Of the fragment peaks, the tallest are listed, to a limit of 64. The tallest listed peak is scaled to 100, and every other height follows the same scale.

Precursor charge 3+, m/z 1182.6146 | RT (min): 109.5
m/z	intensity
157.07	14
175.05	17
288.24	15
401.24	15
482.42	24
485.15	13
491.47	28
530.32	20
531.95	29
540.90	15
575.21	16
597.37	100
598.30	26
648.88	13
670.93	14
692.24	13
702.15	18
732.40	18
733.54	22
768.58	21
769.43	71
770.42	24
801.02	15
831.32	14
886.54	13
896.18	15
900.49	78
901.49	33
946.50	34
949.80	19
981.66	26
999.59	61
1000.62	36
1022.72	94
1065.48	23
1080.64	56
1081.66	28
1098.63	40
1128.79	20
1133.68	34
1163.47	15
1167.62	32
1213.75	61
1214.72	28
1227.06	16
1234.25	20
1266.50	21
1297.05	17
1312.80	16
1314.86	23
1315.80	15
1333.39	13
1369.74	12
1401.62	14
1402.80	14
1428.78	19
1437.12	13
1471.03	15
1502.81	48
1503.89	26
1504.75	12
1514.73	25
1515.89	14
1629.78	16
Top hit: QLSRPLSQAVSFSTPFGLDSDVDVVMGDPVLLR, almost certain, 99%
Modifications: none
Molecular formula: C157H253N41O50S
Calculated monoisotopic mass: 3544.8236 Da
Precursor mass error: -0.5 ppm
Explained intensity: 65%
Backbone bonds with an ion: 18 of 32
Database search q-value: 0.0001
Measured neutral mass: 3544.822 Da
Residues whose order the peaks leave open: Q1-R4, P5-A9, F12-S13, P15-L18, S20-D21, G27-D28, P29-V30
Peak annotations: {"175.05": "y1 +R", "288.24": "y2 +L", "401.24": "y3 +L", "597.37": "y5 +PV", "769.43": "y7 +GD", "900.49": "y8 +M", "999.59": "y9 +V", "1098.63": "y10 +V", "1213.75": "y11 +D", "1312.80": "y12 +V", "1514.73": "y14 +SD", "1629.78": "y15 +D", "1022.72": "y19 2+", "485.15": "b4", "491.47": "b9 2+", "1080.64": "b10 +V", "540.90": "b10 2+", "1167.62": "b11 +S", "1401.62": "b13 +FS", "1502.81": "b14 +T", "157.07": "y1-H2O", "482.42": "y4-H2O or b9-H2O 2+", "981.66": "b9 or y9-H2O", "1314.86": "b25-H2O 2+ or b12", "598.30": "y5 13C", "770.42": "y7 13C", "901.49": "y8 13C", "1000.62": "y9 13C", "1214.72": "y11 13C", "1402.80": "b13 13C", "1503.89": "b14 13C", "1515.89": "y14 13C"}

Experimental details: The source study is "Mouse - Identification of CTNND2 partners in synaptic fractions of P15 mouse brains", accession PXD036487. Sample from Mus musculus. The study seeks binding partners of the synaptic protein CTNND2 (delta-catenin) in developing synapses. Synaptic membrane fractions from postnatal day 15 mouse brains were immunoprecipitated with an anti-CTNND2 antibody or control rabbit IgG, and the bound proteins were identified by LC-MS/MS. Sample conditions: strain: Swiss; material: brain synaptic membrane fraction; time: postnatal day 15. The sample was digested using trypsin. Fragmentation: HCD; instrument: Orbitrap Fusion. Fragment masses are of low resolution, good to about 0.5 m/z.